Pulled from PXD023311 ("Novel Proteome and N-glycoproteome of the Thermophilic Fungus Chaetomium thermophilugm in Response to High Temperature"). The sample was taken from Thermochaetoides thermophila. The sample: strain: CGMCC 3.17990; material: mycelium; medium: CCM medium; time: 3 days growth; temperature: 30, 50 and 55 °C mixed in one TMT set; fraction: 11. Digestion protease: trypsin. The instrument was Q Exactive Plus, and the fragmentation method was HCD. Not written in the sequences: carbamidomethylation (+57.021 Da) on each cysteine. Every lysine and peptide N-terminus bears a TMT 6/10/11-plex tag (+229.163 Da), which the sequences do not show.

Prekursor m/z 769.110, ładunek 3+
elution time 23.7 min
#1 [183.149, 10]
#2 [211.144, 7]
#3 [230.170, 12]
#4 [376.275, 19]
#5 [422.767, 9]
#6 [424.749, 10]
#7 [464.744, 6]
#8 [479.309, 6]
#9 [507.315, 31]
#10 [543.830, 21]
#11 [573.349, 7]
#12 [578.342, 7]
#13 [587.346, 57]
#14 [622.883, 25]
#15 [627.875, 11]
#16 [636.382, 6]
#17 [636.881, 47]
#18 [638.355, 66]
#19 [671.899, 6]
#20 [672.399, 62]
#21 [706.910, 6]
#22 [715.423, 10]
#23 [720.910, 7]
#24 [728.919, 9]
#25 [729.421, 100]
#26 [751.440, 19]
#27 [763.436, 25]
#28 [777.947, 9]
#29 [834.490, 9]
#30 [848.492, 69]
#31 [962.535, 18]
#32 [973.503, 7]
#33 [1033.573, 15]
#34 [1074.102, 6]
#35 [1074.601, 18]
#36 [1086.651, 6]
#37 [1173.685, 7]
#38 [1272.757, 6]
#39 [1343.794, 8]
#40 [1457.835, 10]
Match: QKELESVANPIMMK
P(correct): 0.99
Theoretical neutral mass: 2304.3154 Da
Bonds covered: 11 of 13
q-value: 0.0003
Order not shown by the fragments: Q1-E3
Interpreted peaks:
| m/z | ion |
|---|---|
| 729.421 | b9^2 |
| 848.492 | y5 |
| 638.355 | y3 |
| 672.399 | b8^2 |
| 587.346 | b6^2 |
| 636.881 | b7^2 |
| 507.315 | y2 |
| 763.436 | parent-NH3^3 |
| 543.830 | b5^2 |
| 376.275 | y1 |
| 751.440 | y4 |
| 962.535 | y6 |
| 1033.573 | y7 |
| 230.170 | tag ion |
| 627.875 | b7-H2O^2 |
| 424.749 | y5^2 |
| 183.149 | int(PI-CO) |
| 1457.835 | b9 |
| 777.947 | b10^2 |
| 834.490 | b11^2 |
| 422.767 | b3^2 |
| 1343.794 | b8 |
| 211.144 | int(PI) |
| 578.342 | b6-H2O^2 |
| 1173.685 | b6 |
| 720.910 | b9-NH3^2 |
| 1086.651 | b5 |
| 1272.757 | b7 |
| 479.309 | b4^2 |